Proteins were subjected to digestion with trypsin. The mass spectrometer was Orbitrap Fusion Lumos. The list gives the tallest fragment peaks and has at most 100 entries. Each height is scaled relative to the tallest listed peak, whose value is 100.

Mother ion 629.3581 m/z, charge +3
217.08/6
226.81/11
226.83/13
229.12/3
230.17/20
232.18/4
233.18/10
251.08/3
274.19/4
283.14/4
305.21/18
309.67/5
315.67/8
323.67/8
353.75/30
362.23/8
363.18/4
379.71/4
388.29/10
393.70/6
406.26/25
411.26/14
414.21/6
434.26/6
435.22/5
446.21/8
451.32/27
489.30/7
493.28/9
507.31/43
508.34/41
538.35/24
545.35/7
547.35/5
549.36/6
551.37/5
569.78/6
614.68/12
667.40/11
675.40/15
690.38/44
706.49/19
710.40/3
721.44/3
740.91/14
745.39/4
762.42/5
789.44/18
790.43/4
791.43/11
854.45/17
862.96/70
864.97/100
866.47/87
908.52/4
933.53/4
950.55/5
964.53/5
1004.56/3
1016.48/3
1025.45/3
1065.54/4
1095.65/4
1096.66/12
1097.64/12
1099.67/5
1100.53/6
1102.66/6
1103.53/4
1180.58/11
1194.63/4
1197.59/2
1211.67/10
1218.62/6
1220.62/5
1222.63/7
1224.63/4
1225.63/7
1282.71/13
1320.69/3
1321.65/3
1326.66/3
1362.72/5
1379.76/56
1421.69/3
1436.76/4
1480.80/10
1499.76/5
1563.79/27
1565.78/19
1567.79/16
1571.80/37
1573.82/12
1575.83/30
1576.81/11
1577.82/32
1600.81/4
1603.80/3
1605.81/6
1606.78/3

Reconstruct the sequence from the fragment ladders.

The precursor at m/z 629.3581 with charge 3+ has a neutral mass of 1885.052 Da.

y ladder, read from the C-terminal end, beginning with water plus a proton (19.018):
y2 274.19: +255.17 = a gap that may be R + V (this step gives no order)
y3 706.49: +432.30 = K(+304.21)
y5 950.55: +244.06 = a gap that may be D + E (this step gives no order)
y7 1211.67: +261.12 = a gap that may be F + N (this step gives no order)
y8 1282.71: +71.04 = A
y9 1379.76: +97.05 = P
y10 1480.80: +101.04 = T
Final y -> MH+: 405.26 = T with the terminal +304.21

b series, N-terminal residue first, counted from a proton (1.007):
b1 406.26: +405.25 = T with the terminal +304.21
b2 507.31: +101.05 = T
b4 675.40: +168.09 = a gap that may be A + P (this step gives no order)
b5 789.44: +114.04 = N
b? 1180.58: +391.14 = an unassigned stretch
Last b -> MH+ - H2O (whole peptide): 687.47 = an unassigned stretch

From b 789.44, y 950.55 and the neutral mass: 147.08 = F

Result: (+304.21)-TTPANF<gap 244.06>K(+304.21)<gap 255.17>, incomplete where a mass is shown.

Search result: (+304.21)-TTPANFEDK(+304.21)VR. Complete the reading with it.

244.06 Da is ED, whose residues add up to 244.070.
255.17 Da is VR, whose residues add up to 255.170.
Calculated mass 1885.055 Da; observed 1885.052 Da.

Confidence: 99%
Ion assignments:
274.19  y2
283.14  PAN internal
305.21  tag ion
353.75  y3 2+
406.26  b1
411.26  y4 2+
489.30  b2-H2O
507.31  b2
675.40  b4
690.38  y9 2+
706.49  y3
740.91  y10 2+
789.44  b5
933.53  y5-NH3
950.55  y5
1180.58  b8
1194.63  y7-NH3
1211.67  y7
1282.71  y8
1362.72  y9-NH3
1379.76  y9
1480.80  y10